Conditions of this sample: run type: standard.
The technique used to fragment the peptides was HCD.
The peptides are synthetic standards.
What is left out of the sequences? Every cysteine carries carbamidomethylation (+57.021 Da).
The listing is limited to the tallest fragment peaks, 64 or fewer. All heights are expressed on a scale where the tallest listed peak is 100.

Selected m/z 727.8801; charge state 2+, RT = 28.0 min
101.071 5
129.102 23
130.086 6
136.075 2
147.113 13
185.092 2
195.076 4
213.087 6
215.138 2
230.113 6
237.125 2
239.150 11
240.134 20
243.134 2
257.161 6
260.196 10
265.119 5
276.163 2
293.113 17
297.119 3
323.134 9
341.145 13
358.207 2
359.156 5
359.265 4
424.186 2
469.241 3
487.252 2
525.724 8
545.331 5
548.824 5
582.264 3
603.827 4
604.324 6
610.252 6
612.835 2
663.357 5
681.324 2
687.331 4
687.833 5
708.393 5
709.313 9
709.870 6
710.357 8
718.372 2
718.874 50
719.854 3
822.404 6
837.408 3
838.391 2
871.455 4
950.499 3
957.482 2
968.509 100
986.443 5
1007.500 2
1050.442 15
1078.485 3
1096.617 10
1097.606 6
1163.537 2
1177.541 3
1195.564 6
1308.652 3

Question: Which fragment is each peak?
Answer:
| m/z | ion |
|---|---|
| 147.113 | y1 |
| 260.196 | y2 |
| 359.265 | y3 |
| 545.331 | y5 |
| 708.393 | y6 |
| 871.455 | y7 |
| 968.509 | y8 |
| 1096.617 | y9 |
| 612.835 | y10(2+) |
| 663.357 | y11(2+) |
| 359.156 | b3 |
| 487.252 | b4 |
| 1195.564 | b10 |
| 1308.652 | b11 |
| 129.102 | y1-H2O |
| 130.086 | y1-NH3 |
| 950.499 | y8-H2O |
| 603.827 | y10-H2O(2+) |
| 604.324 | y10-NH3(2+) |
| 213.087 | b2-H2O |
| 341.145 | b3-H2O |
| 469.241 | b4-H2O |
| 1078.485 | b9-H2O |
| 1177.541 | b10-H2O |
| 718.874 | parent-H2O(2+) |
| 230.113 | internal TQ |
| 257.161 | internal QK |
| 358.207 | internal TQK |
| 424.186 | internal PYY |
| 610.252 | internal PYYGE |
| 101.071 | imm(Q) |
| 136.075 | imm(Y) |

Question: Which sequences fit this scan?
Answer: ETQKPYYGEVIK (99%)

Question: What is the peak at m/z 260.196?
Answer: m/z 260.196 represents y2, namely the last 2 residues (IK), charge 1+.